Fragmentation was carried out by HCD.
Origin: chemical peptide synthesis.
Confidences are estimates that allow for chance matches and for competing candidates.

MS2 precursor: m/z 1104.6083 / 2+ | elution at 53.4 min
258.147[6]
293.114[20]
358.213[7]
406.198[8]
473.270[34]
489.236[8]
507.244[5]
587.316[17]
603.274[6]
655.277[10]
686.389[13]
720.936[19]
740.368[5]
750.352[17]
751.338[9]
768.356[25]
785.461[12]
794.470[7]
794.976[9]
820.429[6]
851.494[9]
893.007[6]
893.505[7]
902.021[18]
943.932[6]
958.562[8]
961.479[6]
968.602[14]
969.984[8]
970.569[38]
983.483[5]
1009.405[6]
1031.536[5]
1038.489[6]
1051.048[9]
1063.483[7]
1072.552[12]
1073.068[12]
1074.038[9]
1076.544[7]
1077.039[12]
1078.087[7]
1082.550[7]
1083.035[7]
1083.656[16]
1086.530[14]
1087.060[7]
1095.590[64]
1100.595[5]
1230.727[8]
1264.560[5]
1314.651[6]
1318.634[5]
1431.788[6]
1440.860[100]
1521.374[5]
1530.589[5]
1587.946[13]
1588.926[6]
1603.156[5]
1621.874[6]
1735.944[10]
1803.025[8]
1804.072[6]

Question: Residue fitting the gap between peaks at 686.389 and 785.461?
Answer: Difference 99.072, in line with valine (V) (residue mass 99.068).

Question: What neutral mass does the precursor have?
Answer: 2207.202 Da, from (m/z − 1.00728) × 2.

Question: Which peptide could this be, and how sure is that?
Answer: EYITNFPLFIGKVVNPTQK
Confidence: high
Could also be: n/a

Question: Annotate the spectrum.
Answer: y13 at 1440.860; precursor-H2O(2+) at 1095.590; y9 at 970.569; y4 at 473.270; b6 at 768.356; b2 at 293.114; y13(2+) at 720.936; y16(2+) at 902.021; b6-H2O at 750.352; y5 at 587.316; y10 at 1083.656; y6 at 686.389; y14 at 1587.946; y7 at 785.461; b15 at 1735.944; b6-NH3 at 751.338; y14(2+) 13C at 794.976; y15(2+) at 851.494; b4-H2O at 489.236; y11 at 1230.727; y16 at 1803.025; b3 at 406.198; y17(2+) at 958.562; y14(2+) at 794.470; y16-NH3(2+) at 893.505; y3-H2O at 358.213; b5-H2O at 603.274; b14 at 1621.874; y16-H2O(2+) at 893.007; y2-NH3 at 258.147; b8-NH3 at 961.479; a6 at 740.368; b4 at 507.244

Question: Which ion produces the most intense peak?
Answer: m/z: 1440.860 | Ion: y13 | Description: the last 13 residues (PLFIGKVVNPTQK), charge 1+

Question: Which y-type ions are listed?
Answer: y4, y5, y6, y7, y9, y10, y11, y13, y14, y15, y16 and y17.

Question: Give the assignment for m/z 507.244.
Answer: mz=507.244; ion=b4; description=the first 4 residues (EYIT), charge 1+

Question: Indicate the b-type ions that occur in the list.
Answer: b2, b3, b4, b6, b14 and b15.